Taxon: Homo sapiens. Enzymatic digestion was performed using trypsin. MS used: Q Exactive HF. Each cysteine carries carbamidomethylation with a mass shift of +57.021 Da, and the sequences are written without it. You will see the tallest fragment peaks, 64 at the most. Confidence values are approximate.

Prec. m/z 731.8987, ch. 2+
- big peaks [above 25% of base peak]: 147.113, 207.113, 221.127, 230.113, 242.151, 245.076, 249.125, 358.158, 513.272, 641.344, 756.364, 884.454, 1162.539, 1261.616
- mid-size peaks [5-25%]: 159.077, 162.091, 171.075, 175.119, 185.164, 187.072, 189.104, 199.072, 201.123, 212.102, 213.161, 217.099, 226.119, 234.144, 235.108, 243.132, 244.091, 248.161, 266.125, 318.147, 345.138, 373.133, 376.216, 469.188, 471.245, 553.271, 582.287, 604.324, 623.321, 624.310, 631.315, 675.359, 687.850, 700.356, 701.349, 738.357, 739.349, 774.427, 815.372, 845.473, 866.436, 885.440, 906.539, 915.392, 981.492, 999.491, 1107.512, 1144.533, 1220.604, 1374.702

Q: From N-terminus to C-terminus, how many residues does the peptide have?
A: The peptide has 15 residues.

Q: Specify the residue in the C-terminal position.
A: K, that is, lysine.

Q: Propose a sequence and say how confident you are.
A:
- TFAQGLAVAGDVVSK (99%)

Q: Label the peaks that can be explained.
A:
| m/z | ion |
|---|---|
| 147.11 | y1 |
| 234.14 | y2 |
| 604.32 | y6 |
| 675.36 | y7 |
| 774.43 | y8 |
| 845.47 | y9 |
| 249.13 | b2 |
| 221.13 | a2 |

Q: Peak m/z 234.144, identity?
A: m/z 234.144 = y2; the last 2 residues (SK), charge 1+.

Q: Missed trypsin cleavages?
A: The peptide contains none.